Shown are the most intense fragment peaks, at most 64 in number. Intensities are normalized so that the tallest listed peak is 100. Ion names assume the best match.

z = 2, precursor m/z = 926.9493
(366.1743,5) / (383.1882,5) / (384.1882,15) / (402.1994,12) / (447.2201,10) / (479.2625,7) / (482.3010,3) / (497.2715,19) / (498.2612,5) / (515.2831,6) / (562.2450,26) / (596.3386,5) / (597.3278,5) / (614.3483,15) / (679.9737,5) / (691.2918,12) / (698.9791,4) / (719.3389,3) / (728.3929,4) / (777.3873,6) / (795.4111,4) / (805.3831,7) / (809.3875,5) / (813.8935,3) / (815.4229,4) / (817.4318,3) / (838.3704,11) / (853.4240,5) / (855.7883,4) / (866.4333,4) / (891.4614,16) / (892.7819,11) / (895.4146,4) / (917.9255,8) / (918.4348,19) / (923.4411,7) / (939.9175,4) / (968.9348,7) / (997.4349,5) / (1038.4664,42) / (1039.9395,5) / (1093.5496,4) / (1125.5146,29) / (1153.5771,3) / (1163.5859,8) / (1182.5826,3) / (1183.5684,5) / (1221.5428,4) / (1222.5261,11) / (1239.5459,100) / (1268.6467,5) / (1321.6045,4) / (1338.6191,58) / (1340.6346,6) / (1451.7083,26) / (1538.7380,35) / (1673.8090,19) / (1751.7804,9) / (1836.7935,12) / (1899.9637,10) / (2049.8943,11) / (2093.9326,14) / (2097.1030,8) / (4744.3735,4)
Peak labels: y_4 447.2201, y_5 562.2450, y_6 691.2918, y_7 838.3704, y_9 1038.4664, y_10 1125.5146, y_11 1239.5459, y_12 1338.6191, y_13 1451.7083, y_14 1538.7380, b_4 402.1994, b_5 515.2831, b_6 614.3483, b_7 728.3929, b_8 815.4229, y_11-H2O 1221.5428, y_11-NH3 1222.5261, y_12-NH3 1321.6045, b_4-H2O 384.1882, b_5-H2O 497.2715, b_5-NH3 498.2612, b_6-H2O 596.3386, b_6-NH3 597.3278, precursor-NH3(2+) 918.4348
Rank 1: NSLSLVNSISFEDGNEK - 90%
PTMs: none
Elemental formula: C78H125N21O31
Theoretical neutral mass: 1851.8850 Da
Precursor mass error: -0.5 ppm
Cleavages seen: 10 of 16
Precursor neutral mass: 1851.884 Da
Order not shown by the fragments: N1-L3, I9-S10, G14-K17

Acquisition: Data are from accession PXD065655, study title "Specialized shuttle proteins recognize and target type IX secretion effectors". Source species: Flavobacterium johnsoniae. Recorded for this sample: strain: CJ1827 (streptomycin-resistant derivative of ATCC 17061); material: cell lysate; medium: Casitone Yeast Extract (CYE); extract: anti-GFP co-immunoprecipitation after DSSO cross-linking. The digesting enzyme was trypsin. Which instrument? Q Exactive Plus. The peak lists were processed by MaxQuant, which moves fragments of known charge to their 1+ m/z.